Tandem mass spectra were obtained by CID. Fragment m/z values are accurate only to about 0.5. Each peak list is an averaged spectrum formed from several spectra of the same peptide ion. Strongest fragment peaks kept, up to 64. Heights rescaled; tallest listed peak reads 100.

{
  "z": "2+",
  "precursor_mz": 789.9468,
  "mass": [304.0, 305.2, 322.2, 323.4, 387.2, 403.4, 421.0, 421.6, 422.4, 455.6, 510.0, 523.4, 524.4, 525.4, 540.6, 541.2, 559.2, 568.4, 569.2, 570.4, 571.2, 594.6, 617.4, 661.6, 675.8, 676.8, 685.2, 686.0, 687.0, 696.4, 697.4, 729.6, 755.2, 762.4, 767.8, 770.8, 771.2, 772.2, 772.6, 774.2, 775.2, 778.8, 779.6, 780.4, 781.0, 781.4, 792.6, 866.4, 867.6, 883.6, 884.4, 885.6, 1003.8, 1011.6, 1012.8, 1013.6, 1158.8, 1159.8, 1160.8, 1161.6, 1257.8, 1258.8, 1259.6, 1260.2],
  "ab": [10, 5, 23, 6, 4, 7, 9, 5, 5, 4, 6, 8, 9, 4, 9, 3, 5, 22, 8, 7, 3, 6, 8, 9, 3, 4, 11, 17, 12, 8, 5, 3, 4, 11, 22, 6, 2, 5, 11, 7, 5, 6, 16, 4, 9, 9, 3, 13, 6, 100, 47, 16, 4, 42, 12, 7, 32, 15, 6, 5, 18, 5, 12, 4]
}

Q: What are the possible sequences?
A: AHIVFKPNLQQQR
Est. probability: 99%

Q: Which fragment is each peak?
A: 322.2 -> b(3); 403.4 -> b(4)-H2O; 559.2 -> y(4); 568.4 -> b(5); 686.0 -> y(11) 2+; 696.4 -> b(6); 781.0 -> precursor-H2O 2+; 883.6 -> y(7); 884.4 -> y(7) iso1; 1011.6 -> y(8); 1158.8 -> y(9); 1159.8 -> y(9) iso1; 1257.8 -> y(10)

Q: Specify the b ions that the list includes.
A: b3, b5 and b6.

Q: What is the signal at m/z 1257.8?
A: m/z 1257.8 is identified as y(10), representing the last 10 residues (VFKPNLQQQR), charge 1+.

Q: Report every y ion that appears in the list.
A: y4, y7, y8, y9, y10 and y11.

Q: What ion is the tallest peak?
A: Peak at m/z 883.6, assigned y(7): the last 7 residues (PNLQQQR), charge 1+.